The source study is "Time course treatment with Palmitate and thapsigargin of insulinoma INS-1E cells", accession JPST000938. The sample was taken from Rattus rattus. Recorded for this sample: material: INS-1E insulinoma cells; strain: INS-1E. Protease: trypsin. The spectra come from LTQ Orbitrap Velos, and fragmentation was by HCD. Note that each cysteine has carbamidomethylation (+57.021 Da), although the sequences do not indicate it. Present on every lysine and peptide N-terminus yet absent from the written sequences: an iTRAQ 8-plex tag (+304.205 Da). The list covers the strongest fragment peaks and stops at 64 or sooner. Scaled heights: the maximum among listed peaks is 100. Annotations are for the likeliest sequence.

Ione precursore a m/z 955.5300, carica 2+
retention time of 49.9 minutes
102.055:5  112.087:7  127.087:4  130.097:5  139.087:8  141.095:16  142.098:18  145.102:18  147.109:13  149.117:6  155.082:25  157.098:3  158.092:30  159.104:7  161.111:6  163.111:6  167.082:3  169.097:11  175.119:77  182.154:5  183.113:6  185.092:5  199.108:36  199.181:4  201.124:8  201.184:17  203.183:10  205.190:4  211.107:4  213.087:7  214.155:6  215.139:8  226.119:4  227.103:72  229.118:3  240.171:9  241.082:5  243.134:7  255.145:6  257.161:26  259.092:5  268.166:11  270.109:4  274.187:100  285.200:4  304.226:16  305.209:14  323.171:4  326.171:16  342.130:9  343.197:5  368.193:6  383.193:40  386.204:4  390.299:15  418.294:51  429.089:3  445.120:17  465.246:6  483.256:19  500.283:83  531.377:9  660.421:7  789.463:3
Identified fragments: 175.12 = y1 +R | 274.19 = y2 +V | 500.28 = y4 +PE | 418.29 = b1 +I | 531.38 = b2 +I | 660.42 = b3 +E | 789.46 = b4 +E | 158.09 = y1-NH3 | 257.16 = y2-NH3 | 386.20 = y3-NH3 | 483.26 = y4-NH3 | 390.30 = a1 | 127.09 = internal PG-CO | 155.08 = internal PG | 169.10 = internal AP | 185.09 = internal DP-CO | 199.11 = internal PE-CO | 201.12 = internal ID-CO | 213.09 = internal DP | 215.14 = internal IE-CO | 226.12 = internal APG | 227.10 = internal PE | 229.12 = internal ID | 241.08 = internal EE-H2O | 243.13 = internal IE | 259.09 = internal EE | 268.17 = internal PGI | 323.17 = internal PAPG | 326.17 = internal IDP | 342.13 = internal DPE | 383.19 = internal PGID | 102.06 = E immonium | 112.09 = R-NH3 immonium | 305.21 = whole tag
Peptide: IIEEAPAPGIDPEVR, high
Formula: C78[13C]7H140N21[15N]O27
Theoretical neutral mass: 1909.0463 Da
Intensity explained: 75%
Backbone bonds with an ion: 7 of 14
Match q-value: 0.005
Protein: Methylcrotonoyl-CoA carboxylase subunit alpha, mitochondrial (Mccc1, Q5I0C3)
Order not fixed by the main ion series: A5-D11, P12-E13